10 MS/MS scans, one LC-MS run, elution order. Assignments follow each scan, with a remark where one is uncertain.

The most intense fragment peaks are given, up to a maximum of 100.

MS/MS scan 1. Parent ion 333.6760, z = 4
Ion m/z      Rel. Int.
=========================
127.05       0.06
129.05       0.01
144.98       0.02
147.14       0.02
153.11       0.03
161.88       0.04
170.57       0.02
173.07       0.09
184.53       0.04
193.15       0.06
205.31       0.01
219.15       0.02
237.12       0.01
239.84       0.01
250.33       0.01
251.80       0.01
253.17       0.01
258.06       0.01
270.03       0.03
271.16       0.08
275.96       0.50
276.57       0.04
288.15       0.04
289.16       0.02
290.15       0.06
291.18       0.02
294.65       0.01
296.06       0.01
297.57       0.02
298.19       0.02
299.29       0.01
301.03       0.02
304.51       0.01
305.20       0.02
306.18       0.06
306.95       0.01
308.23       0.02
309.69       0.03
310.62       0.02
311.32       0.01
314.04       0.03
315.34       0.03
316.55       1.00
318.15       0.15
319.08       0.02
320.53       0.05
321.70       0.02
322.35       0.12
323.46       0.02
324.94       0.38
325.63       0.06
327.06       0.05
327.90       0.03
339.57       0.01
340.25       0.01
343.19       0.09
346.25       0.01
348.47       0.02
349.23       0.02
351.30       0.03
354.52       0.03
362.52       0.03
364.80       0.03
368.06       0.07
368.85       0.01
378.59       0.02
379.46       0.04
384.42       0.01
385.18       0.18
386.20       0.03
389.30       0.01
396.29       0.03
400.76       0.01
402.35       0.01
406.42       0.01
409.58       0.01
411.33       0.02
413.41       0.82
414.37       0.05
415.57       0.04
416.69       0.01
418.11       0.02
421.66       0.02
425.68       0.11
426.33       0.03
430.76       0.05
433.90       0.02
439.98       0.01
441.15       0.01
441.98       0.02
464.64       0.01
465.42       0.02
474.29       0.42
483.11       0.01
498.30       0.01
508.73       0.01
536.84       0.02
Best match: RNNPD(cam)RVEFK (40%); or RNNPDRVE(cam)FK (30%)
These differ only in where the modification sits.
Precursor neutral mass: 1330.675 Da
Annotated peaks under the best match: 271.16: b2, 316.55: y7+++, 385.18: b3, 386.20: b3 M+1, 425.68: y6++, 474.29: y7++

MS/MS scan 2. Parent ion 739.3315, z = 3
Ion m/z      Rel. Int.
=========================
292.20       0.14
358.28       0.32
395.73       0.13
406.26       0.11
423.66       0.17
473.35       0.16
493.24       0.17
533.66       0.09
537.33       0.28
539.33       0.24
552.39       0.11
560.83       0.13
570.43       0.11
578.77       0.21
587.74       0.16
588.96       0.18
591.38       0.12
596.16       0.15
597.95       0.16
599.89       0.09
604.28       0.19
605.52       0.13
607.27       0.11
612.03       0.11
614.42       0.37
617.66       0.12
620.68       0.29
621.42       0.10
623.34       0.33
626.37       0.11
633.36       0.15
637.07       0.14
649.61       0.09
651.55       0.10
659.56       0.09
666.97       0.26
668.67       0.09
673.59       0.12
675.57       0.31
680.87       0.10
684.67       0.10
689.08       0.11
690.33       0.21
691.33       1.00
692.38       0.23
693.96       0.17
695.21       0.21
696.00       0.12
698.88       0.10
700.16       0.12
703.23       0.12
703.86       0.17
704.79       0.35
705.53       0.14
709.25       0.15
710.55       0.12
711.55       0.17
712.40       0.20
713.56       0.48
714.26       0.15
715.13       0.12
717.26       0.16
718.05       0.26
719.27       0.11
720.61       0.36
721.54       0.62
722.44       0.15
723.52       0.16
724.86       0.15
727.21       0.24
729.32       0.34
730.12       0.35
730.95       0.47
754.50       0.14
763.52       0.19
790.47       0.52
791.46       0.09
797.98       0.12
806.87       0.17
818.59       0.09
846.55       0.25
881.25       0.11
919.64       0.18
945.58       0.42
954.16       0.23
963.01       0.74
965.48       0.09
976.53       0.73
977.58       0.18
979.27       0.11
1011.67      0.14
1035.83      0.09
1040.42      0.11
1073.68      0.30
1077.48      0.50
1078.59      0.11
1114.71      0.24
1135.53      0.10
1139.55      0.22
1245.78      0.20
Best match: YKPN(deam)M(ox)TC(cam)QVTGEVSDDNLK (50%); or YKPNM(ox)TC(cam)Q(deam)VTGEVSDDNLK (45%)
These differ only in where the modification sits.
From protein: Transition state regulatory protein AbrB (abrB, P08874)
Organism: Bacillus subtilis
Precursor neutral mass: 2214.973 Da
Annotated peaks under the best match: 292.20: b2, 539.33: y10++, 570.43: b9++, 588.96: y11++, 604.28: y5, 649.61: b11++, 691.33: y6, 692.38: y6 M+1, 704.79: b12-H2O++, 763.52: b13++, 790.47: y7, 791.46: y7 M+1, 806.87: b14++, 919.64: y8, 963.01: y17++, 976.53: y9, 977.58: y9 M+1, 979.27: b17++, 1040.42: b8, 1077.48: y10, 1078.59: y10 M+1, 1139.55: b9

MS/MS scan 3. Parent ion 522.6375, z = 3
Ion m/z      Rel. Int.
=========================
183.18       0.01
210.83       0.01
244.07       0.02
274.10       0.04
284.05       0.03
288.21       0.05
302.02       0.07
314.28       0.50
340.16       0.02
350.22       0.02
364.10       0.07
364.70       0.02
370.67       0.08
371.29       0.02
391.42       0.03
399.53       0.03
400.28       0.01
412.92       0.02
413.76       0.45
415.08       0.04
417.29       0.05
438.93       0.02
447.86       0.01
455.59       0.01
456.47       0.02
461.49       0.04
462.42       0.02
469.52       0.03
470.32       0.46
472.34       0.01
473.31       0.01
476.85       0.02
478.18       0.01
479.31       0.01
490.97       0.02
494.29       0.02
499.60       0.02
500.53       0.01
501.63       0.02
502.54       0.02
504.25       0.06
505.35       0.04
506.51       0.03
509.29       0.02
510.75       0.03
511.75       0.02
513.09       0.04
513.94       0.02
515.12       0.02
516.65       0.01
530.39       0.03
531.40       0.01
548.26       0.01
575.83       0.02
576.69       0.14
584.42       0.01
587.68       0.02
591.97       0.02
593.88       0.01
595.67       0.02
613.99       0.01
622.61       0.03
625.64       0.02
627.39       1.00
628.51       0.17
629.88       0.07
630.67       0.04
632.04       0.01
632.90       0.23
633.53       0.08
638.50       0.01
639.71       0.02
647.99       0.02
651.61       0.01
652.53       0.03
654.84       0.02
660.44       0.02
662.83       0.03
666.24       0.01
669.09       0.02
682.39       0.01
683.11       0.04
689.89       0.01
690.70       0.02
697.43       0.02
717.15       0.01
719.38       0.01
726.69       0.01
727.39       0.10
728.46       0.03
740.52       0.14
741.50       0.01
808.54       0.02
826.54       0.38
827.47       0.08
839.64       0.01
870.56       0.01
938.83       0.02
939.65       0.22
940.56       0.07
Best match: no confident match
Precursor neutral mass: 1564.891 Da

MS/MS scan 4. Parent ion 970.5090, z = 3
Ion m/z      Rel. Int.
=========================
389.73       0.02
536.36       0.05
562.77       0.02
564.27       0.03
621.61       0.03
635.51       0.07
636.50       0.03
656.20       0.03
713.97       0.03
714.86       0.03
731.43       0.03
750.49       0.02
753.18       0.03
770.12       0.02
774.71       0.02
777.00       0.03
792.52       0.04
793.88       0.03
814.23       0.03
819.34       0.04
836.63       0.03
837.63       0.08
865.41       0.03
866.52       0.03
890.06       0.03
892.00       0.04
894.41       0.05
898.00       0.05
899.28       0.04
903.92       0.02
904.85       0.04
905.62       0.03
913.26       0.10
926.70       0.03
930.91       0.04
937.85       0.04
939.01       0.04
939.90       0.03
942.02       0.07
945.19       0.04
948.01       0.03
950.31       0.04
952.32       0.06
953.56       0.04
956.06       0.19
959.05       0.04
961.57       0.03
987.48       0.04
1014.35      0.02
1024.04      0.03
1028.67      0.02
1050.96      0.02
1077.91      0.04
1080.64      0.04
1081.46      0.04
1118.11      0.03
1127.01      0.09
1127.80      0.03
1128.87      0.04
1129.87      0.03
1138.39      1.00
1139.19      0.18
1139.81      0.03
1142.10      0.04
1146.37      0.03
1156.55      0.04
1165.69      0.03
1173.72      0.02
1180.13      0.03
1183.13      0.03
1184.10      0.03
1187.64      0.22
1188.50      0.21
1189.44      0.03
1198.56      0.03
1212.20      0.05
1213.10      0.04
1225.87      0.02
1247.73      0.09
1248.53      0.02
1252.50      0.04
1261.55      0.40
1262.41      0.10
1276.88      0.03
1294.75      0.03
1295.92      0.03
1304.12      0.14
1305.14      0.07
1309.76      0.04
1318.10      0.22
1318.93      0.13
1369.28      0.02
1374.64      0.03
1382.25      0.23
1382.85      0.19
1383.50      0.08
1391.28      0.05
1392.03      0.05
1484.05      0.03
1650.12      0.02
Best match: TGLQARPAALFVQ(deam)EANRFTSDVFLEK (65%); or TGLQARPAALFVQEAN(deam)RFTSDVFLEK (20%)
These differ only in where the modification sits.
From protein: HPr-like protein Crh (crh, O06976)
Organism: Bacillus subtilis
Precursor neutral mass: 2908.505 Da
Annotated peaks under the best match: 536.36: y4, 635.51: y5, 636.50: y5 M+1, 750.49: y6, 913.26: b17++, 1127.01: b11, 1138.39: b21++, 1187.64: b22++, 1225.87: b12, 1261.55: b23++, 1318.10: b24++, 1382.25: b25++, 1484.05: b14

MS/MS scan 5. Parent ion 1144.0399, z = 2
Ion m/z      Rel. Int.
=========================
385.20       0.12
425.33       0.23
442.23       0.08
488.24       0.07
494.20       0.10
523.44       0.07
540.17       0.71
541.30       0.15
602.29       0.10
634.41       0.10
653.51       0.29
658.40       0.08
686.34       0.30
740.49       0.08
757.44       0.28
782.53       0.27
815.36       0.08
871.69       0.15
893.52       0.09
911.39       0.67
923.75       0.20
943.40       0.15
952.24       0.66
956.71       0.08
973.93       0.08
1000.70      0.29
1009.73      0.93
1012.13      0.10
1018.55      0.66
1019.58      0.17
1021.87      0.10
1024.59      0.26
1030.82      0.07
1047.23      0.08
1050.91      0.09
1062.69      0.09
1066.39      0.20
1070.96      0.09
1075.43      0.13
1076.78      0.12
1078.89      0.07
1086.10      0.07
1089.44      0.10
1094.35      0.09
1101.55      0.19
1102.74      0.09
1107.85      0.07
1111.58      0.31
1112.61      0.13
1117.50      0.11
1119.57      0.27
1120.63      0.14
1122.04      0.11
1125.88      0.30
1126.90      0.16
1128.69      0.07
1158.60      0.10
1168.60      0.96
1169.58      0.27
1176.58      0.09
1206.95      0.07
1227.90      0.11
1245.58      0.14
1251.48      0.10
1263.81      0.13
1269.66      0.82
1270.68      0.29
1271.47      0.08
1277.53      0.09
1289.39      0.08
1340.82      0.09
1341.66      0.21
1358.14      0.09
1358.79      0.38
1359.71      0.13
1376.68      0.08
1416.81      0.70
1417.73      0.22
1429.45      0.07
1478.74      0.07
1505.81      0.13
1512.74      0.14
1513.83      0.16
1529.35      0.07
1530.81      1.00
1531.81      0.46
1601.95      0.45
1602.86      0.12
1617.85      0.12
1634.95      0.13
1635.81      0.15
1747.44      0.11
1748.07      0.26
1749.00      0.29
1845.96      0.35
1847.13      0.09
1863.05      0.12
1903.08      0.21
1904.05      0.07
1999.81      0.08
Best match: (cam)-VIDGPFANFTGSIEEIDYDK (75%)
Precursor neutral mass: 2286.065 Da
Annotated peaks: 385.20: b3, 425.33: y3, 442.23: b4, 523.44: y4-NH3, 540.17: y4, 541.30: y4 M+1, 653.51: y5, 658.40: a6, 686.34: b6, 757.44: b7, 782.53: y6, 871.69: b8, 893.52: y7-H2O, 911.39: y7, 923.75: y16++, 952.24: y17++, 1000.70: b9-H2O or y18-H2O++, 1009.73: y18++, 1018.55: b9, 1019.58: b9 M+1, 1024.59: y8, 1066.39: y19++, 1101.55: b10-H2O, 1102.74: b10-H2O M+1, 1111.58: y9, 1112.61: y9 M+1, 1119.57: b10, 1120.63: b10 M+1, 1158.60: b11-H2O, 1168.60: y10, 1169.58: y10 M+1, 1176.58: b11, 1245.58: b12-H2O, 1263.81: b12, 1269.66: y11, 1270.68: y11 M+1, 1358.79: b13-H2O, 1376.68: b13, 1416.81: y12, 1417.73: y12 M+1, 1505.81: b14, 1512.74: y13-H2O, 1513.83: y13-NH3, 1530.81: y13, 1531.81: y13 M+1, 1601.95: y14, 1602.86: y14 M+1, 1617.85: b15-NH3, 1634.95: b15, 1635.81: b15 M+1, 1748.07: b16, 1845.96: y16, 1847.13: y16 M+1, 1863.05: b17, 1903.08: y17, 1904.05: y17 M+1

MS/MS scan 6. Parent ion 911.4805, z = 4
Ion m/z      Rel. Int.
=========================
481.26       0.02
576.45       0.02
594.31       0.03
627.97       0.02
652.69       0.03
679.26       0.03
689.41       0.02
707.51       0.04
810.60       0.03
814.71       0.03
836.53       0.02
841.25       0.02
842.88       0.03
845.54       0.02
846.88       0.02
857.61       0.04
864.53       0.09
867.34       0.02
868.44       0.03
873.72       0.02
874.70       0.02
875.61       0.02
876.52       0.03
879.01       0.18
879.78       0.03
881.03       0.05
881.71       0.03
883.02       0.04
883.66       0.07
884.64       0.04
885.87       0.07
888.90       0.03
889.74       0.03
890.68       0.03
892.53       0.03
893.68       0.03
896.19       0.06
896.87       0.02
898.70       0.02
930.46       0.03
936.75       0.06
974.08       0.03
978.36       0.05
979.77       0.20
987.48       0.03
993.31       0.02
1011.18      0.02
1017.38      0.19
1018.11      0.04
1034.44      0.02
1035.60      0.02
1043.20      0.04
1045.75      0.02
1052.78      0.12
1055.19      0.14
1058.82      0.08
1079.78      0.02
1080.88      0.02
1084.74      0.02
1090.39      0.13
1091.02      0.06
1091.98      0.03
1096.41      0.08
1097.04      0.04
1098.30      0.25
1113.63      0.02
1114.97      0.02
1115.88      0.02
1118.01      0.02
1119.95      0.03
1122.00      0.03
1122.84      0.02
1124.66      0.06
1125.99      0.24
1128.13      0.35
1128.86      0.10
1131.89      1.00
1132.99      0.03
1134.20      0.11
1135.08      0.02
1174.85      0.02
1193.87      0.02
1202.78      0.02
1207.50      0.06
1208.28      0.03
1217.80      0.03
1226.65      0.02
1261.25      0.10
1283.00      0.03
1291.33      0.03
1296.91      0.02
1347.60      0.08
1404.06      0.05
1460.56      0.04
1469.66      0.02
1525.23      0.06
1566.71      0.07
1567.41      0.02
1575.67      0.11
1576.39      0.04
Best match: IHTELIETDSTGLYDALREQ(deam)VSRFSGGPVIIPK (60%); or IHTELIETDSTGLYDALR(cit)EQVSRFSGGPVIIPK (10%)
These differ only in where the modification sits.
Precursor neutral mass: 3641.893 Da
Annotated peaks under the best match: 481.26: b4, 594.31: b5, 689.41: b6-H2O, 707.51: b6, 836.53: b7, 864.53: y24+++, 979.77: y27+++, 1017.38: y28+++, 1052.78: b29-H2O+++ or b9, 1055.19: y29+++, 1058.82: b29+++, 1090.39: b30-H2O+++, 1096.41: b30+++, 1098.30: y30+++, 1128.13: b31-H2O+++, 1131.89: y31+++, 1134.20: b31+++

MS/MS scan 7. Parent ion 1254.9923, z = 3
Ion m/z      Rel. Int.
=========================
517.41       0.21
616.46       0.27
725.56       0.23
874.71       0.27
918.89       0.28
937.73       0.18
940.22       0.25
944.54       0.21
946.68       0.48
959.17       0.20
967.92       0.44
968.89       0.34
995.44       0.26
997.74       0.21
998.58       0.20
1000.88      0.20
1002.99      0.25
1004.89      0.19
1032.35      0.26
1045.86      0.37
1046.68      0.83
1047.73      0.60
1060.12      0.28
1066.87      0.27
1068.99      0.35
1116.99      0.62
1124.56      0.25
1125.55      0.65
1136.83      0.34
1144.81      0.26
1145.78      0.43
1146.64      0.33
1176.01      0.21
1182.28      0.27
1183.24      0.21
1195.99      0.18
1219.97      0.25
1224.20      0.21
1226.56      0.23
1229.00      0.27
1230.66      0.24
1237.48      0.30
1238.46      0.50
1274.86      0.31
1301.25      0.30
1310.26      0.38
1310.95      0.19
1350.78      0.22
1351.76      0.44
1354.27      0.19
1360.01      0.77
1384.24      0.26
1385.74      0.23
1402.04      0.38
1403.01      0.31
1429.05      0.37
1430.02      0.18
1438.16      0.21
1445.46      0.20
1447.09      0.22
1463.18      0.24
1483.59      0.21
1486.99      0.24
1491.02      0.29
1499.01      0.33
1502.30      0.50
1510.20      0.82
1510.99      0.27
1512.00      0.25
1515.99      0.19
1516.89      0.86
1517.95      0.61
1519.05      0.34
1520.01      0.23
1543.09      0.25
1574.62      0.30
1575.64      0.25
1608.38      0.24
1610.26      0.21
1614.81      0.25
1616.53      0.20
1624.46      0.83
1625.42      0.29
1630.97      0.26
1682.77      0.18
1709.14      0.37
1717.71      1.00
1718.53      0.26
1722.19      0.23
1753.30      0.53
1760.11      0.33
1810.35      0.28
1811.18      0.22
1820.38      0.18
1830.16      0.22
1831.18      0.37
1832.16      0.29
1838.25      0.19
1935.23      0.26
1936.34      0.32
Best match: LN(deam)GGAMRVPTPNVSLVDLVAELNQEVTAEEVNAALK (30%); or LNGGAMRVPTPNVSLVDLVAELNQ(deam)EVTAEEVNAALK (15%); or LNGGAMRVPTPNVSLVDLVAELN(deam)QEVTAEEVNAALK (15%); or LNGGAMRVPTPNVSLVDLVAELNQEVTAEEVN(deam)AALK (15%)
These differ only in where the modification sits.
Precursor neutral mass: 3761.955 Da
Annotated peaks under the best match: 918.89: b18++, 944.54: y9, 959.17: b19-H2O++, 967.92: b19++, 1124.56: b22++, 1144.81: y11, 1310.26: b25++, 1350.78: b26-H2O++, 1360.01: b26++, 1510.20: b29++, 1515.99: y14, 1574.62: b30++, 1610.26: y30++, 1624.46: b31++, 1935.23: b19, 1936.34: b19 M+1

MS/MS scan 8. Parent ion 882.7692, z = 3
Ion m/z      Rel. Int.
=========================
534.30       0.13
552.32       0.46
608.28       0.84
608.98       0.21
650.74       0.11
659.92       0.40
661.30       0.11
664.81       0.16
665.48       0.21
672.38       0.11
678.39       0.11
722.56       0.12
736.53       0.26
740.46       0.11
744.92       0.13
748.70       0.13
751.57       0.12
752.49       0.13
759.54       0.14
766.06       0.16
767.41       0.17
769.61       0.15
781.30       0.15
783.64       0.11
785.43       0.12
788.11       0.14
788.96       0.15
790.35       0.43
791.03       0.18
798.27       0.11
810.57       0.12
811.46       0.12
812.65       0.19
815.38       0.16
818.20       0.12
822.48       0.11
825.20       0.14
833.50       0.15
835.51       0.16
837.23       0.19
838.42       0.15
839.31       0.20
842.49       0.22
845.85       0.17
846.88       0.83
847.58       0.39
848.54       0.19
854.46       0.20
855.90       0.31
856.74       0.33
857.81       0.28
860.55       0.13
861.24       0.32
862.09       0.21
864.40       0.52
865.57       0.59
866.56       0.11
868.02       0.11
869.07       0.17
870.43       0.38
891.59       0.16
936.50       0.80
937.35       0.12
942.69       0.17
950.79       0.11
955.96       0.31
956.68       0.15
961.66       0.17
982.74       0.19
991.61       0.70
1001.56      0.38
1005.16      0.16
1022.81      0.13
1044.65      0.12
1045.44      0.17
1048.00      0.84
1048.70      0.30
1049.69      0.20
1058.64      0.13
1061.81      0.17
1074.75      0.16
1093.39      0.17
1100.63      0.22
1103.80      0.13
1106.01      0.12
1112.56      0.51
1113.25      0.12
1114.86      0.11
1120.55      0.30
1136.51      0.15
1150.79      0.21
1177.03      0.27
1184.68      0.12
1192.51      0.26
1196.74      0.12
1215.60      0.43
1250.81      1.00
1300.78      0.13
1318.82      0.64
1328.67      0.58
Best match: (+26)-EERM(ox)ENGIVDLPATLAEALEEFK (75%)
Precursor neutral mass: 2645.286 Da
Annotated peaks: 534.30: y4-H2O, 552.32: y4, 608.28: b10++, 659.92: y12++, 665.48: y5, 736.53: y6, 855.90: b15++, 865.57: y7, 866.56: y7 M+1, 870.43: b7-H2O, 891.59: b16++, 936.50: y8, 937.35: y8 M+1, 955.96: b17++, 991.61: b18++, 1001.56: b8, 1048.00: b19++, 1100.63: b9, 1103.80: y20++ or b20-H2O++, 1112.56: b20++, 1150.79: y10, 1215.60: b10, 1250.81: b22++, 1318.82: y12, 1328.67: b11

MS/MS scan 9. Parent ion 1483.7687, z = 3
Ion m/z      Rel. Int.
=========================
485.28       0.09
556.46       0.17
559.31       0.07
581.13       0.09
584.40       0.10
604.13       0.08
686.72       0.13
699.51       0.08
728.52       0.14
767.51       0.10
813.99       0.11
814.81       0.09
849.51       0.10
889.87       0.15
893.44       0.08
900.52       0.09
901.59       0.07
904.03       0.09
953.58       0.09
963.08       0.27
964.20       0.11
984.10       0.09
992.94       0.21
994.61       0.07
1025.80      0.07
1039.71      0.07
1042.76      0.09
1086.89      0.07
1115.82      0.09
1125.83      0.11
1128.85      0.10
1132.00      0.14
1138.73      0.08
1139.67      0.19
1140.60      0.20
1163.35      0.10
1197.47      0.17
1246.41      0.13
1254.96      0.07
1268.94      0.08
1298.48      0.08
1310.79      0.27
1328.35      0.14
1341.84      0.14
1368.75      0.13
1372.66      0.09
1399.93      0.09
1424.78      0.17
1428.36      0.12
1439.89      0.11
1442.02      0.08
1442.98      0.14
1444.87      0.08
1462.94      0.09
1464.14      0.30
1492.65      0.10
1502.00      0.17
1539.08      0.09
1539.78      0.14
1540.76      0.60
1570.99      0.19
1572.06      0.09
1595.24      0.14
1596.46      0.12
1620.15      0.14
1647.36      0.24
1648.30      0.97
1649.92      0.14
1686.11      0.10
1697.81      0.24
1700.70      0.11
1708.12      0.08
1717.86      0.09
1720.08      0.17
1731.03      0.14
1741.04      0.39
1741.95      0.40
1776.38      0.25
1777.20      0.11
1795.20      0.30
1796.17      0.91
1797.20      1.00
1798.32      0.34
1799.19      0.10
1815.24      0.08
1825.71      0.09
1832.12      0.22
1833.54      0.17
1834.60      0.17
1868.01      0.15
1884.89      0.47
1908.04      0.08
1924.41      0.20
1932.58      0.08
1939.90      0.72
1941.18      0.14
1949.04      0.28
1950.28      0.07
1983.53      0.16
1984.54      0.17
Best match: PETIDQTNASVSQSQQDLIDQLLKPEVQ(deam)ESLTVLVDQLPK selected as M+1 (20%); or PETIDQTNASVSQSQQDLIDQ(deam)LLKPEVQ(deam)ESLTVLVDQLPK (15%); or PETIDQTNASVSQSQQ(deam)DLIDQLLKPEVQ(deam)ESLTVLVDQLPK (5%); or PETIDQTNASVSQ(deam)SQQDLIDQLLKPEVQ(deam)ESLTVLVDQLPK (5%)
Precursor neutral mass: 4448.284 Da (M+1 peak)
Annotated peaks under the best match: 485.28: y4, 699.51: y6, 893.44: y8-H2O, 994.61: y9-H2O, 1125.83: y10, 1138.73: b11-H2O, 1139.67: y20++, 1197.47: y21++ or b22-H2O++, 1298.48: y35+++, 1341.84: y12, 1539.78: y27++, 1647.36: y29++, 1697.81: b16-NH3, 1796.17: y16, 1797.20: y16 M+1

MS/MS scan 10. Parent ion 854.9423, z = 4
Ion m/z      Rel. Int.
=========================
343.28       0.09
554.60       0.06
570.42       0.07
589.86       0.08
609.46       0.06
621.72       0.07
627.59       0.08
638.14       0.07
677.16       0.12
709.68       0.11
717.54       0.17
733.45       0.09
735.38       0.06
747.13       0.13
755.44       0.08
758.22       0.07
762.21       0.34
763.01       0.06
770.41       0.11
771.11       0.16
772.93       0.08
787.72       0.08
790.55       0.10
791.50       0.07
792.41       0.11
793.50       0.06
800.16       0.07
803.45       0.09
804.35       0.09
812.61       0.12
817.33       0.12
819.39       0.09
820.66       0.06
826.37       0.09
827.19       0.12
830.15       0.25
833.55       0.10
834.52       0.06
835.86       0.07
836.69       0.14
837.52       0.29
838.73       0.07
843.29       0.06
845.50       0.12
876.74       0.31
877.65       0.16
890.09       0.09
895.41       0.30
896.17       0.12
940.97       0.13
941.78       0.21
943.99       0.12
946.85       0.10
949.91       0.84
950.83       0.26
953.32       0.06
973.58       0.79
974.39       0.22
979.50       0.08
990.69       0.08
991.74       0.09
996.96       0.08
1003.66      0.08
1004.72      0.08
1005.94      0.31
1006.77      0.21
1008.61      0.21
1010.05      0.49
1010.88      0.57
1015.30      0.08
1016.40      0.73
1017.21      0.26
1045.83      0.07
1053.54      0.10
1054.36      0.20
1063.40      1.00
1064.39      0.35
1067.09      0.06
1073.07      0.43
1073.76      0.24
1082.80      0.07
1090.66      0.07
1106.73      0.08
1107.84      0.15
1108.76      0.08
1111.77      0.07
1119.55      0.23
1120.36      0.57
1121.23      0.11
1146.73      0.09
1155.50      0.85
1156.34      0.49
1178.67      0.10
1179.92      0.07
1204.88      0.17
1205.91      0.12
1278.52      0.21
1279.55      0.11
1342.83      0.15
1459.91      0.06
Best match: VTGLQAYGAFVALDEETQ(deam)GLVHISEVTHGFVK (70%); or VTGLQAYGAFVALDEETQGLVHISEVTHGFVK selected as M+1 (10%)
The 1 Da shift has two readings: isotope or deamidation.
Precursor neutral mass: 3415.740 Da
Annotated peaks under the best match: 343.28: a4, 570.42: b6, 677.16: y12++, 709.68: y19+++, 733.45: b7, 762.21: y14++, 770.41: y7-NH3, 790.55: b8, 876.74: y24+++ or y16++, 941.78: y17++, 949.91: y26+++, 973.58: y27+++, 996.96: y18-H2O++, 1003.66: y9, 1005.94: y18++, 1008.61: b10, 1016.40: y28+++, 1063.40: y19++, 1073.07: y30+++, 1073.76: b21-H2O++, 1082.80: b21++, 1090.66: b11-NH3, 1106.73: y31+++, 1120.36: y20++, 1155.50: y21++, 1178.67: b12, 1278.52: y23++, 1342.83: y25++, 1459.91: y27++

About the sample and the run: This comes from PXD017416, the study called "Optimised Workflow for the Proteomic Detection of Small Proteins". organism=Bacillus subtilis subsp. subtilis str. 168. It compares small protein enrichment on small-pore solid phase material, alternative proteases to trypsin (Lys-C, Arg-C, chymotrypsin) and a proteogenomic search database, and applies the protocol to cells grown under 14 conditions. Proteolytic enzyme: trypsin. Fragmentation was done with CID. Low-resolution MS/MS; allow 0.5 m/z on fragment masses.